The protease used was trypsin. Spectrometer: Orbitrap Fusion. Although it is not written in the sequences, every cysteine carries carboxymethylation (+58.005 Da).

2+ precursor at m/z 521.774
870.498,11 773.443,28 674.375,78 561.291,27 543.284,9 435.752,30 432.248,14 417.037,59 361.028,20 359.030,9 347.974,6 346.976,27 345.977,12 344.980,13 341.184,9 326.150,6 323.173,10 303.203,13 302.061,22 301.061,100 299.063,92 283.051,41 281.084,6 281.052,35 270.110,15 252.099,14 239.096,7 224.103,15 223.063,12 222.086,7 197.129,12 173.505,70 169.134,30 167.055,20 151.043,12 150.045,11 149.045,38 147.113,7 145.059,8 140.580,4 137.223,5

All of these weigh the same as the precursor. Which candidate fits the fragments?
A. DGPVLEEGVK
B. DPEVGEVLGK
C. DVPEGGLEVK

A.

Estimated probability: 0.99
Marked peaks: 145.059 -> a2, 147.113 -> y1, 252.099 -> b3-H2O, 270.110 -> b3, 303.203 -> y3, 432.248 -> y4, 435.752 -> y8++, 543.284 -> y5-H2O, 561.291 -> y5, 674.375 -> y6, 773.443 -> y7, 870.498 -> y8